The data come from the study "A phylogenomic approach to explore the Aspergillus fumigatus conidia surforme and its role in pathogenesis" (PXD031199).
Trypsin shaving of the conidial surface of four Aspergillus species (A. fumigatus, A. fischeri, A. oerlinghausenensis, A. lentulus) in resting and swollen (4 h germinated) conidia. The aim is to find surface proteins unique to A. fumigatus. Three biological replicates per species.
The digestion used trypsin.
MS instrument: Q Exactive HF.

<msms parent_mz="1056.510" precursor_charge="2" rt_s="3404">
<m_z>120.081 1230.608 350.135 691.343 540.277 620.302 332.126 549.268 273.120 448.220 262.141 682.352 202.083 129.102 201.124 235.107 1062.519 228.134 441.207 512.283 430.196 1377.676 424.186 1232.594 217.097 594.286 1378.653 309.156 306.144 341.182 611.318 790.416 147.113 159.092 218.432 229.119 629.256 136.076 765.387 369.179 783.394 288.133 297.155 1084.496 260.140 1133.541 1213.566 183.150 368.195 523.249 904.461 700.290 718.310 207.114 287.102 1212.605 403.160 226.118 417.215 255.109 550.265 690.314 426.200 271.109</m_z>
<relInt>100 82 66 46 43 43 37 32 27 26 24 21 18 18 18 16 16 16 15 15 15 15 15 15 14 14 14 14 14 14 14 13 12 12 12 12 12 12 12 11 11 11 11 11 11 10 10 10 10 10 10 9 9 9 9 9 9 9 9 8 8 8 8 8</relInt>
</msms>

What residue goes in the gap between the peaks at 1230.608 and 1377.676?
The peaks are 147.068 apart, matching phenylalanine (F) with residue mass 147.068.

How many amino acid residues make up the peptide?
Residue count: 20.

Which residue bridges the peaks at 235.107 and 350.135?
Here the gap is 115.028, a match for aspartate (D) with its residue mass of 115.027.

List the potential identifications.
FSDLNSAFPAGTNVAATWDK
Estimated confidence: 99%
Alternative assignments: none

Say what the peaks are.
147.113 [y1 +K] | 262.141 [y2 +D] | 448.220 [y3 +W] | 549.268 [y4 +T] | 620.302 [y5 +A] | 691.343 [y6 +A] | 790.416 [y7 +V] | 904.461 [y8 +N] | 1062.519 [y10 +GT] | 1133.541 [y11 +A] | 1230.608 [y12 +P] | 1377.676 [y13 +F] | 235.107 [b2 +FS] | 350.135 [b3 +D] | 129.102 [y1-H2O] | 523.249 [y10-NH3++] | 1212.605 [y12-H2O] | 1213.566 [y12-NH3] | 217.097 [b2-H2O] | 332.126 [b3-H2O] | 718.310 [b7-NH3] | 207.114 [a2] | 201.124 [int. DL-CO] | 202.083 [int. NS] | 226.118 [int. PAG] | 228.134 [int. LN] | 229.119 [int. DL] | 255.109 [int. NSA-H2O] | 260.140 [int. TW-CO] | 273.120 [int. NSA] | 288.133 [int. TW] | 306.144 [int. SAF] | 403.160 [int. TWD] | 430.196 [int. SDLN] | 441.207 [int. PAGTN] | 540.277 [int. PAGTNV] | 120.081 [imm F] | 159.092 [imm W]

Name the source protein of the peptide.
Probable beta-glucosidase A (bglA, Q4WJJ3, Aspergillus fumigatus), residues 110 to 129 (other genes whose proteins hold it: 7).